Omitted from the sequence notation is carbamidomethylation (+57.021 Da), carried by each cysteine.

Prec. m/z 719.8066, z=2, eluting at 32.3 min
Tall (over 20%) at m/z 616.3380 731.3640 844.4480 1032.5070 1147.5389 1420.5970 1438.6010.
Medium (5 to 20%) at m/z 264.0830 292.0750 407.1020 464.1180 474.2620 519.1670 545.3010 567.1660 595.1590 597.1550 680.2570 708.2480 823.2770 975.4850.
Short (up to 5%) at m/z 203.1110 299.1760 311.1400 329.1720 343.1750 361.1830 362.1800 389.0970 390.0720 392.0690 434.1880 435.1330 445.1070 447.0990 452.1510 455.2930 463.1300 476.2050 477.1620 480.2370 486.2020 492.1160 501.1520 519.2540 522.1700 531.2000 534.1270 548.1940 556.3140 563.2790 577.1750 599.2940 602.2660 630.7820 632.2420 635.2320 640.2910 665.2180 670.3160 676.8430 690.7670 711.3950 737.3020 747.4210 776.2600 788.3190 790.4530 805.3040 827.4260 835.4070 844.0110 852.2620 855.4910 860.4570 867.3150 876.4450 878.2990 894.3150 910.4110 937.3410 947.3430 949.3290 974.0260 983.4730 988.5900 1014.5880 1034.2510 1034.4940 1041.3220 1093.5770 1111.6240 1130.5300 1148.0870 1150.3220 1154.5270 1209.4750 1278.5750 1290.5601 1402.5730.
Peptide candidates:
1. CMDGMIDAALEGR - confident, 99%
Modified residues: only the fixed ones
Matched intensity: 73%
Bonds covered: 10 of 12
Protein match: UDP-galactopyranose mutase (PDIGIT_LOCUS7641, A0A9W4XN45)
Protein positions: 145-157
Organism: Periconia digitata
Measured neutral mass: 1437.599 Da
Fragment matches:
264.0830 a_2
292.0750 b_2
343.1750 y_3-H2O
361.1830 y_3
389.0970 b_3-H2O
407.1020 b_3
435.1330 int MDGM
464.1180 b_4
474.2620 y_4
545.3010 y_5
567.1660 a_5
595.1590 b_5
616.3380 y_6
630.7820 y_12-H2O^2
680.2570 a_6
708.2480 b_6
731.3640 y_7
823.2770 b_7
827.4260 y_8-NH3
844.4480 y_8
894.3150 b_8
947.3430 b_9-H2O
975.4850 y_9
1032.5070 y_10
1147.5389 y_11
1278.5750 y_12
1438.6010 precursor

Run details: The sample was obtained from Periconia digitata. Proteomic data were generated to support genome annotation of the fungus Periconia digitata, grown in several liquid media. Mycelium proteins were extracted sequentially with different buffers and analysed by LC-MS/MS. Conditions of this sample: strain: Y3 (CNCM I-4278); material: mycelium. Enzyme used for proteolysis: trypsin. The instrument in this experiment was timsTOF Pro.